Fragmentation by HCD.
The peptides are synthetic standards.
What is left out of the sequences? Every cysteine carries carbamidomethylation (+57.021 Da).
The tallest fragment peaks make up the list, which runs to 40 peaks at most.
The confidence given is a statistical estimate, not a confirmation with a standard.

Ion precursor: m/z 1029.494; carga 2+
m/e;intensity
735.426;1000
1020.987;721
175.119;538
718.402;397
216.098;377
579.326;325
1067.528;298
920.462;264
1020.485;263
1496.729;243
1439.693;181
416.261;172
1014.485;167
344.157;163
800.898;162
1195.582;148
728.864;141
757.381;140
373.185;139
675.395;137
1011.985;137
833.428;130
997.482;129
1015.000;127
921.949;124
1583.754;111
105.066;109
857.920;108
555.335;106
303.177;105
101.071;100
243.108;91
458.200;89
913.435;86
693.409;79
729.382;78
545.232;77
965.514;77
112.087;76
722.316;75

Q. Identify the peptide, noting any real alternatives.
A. SQQNSGPFQFSDYRIQR [99%]

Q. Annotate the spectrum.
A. Imm-Q (101.07), Imm-R-17 (112.09), y(1) (175.12), b(2) (216.10), internal QN (243.11), y(2) (303.18), b(3) (344.16), internal PFQ (373.19), y(3) (416.26), b(4) (458.20), b(5) (545.23), y(4)-17 (555.34), y(5)-17 (718.40), internal PFQFSD (722.32), y(11)^2 (728.86), y(5) (735.43), y(12)^2 (757.38), y(13)^2 (800.90), y(6)-17 (833.43), y(14)^2 (857.92), y(15)-17^2 (913.44), y(7)-17 (920.46), y(15)^2 (921.95), p-18^2 (1020.49), p-17^2 (1020.99), y(8)-17 (1067.53), y(9)-17 (1195.58), y(12)-17 (1496.73), y(13)-17 (1583.75)